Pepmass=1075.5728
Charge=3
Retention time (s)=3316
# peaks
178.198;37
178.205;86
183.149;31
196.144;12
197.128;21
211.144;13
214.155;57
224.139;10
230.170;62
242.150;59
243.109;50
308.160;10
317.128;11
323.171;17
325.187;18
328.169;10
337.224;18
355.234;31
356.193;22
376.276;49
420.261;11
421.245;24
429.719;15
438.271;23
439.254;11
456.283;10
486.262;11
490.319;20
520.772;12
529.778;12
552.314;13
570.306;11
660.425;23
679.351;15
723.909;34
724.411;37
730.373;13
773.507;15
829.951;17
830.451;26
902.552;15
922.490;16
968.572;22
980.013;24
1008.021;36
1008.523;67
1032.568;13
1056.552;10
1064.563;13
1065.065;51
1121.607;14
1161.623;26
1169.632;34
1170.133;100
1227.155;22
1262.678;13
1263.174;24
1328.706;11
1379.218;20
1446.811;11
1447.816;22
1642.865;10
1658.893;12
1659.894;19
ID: QGLGLC[+57.0215]GTALVSYLISLHNNM[+15.9949]VYTVQK[+229.1629]
Assignment confidence: toss-up, 55%
Observed mass: 3223.697 Da
Peak assignments: 230.170 is intact tag, 376.276 is y1, 356.193 is b4, 1056.552 is b20++

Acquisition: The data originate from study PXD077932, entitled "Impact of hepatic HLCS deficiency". Taxonomy: Mus musculus. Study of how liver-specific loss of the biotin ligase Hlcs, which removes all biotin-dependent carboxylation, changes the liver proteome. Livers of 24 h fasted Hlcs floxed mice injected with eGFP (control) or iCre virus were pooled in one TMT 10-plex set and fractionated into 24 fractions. Cleavage enzyme: trypsin. The spectra come from Orbitrap Fusion Lumos, and fragmentation was by HCD.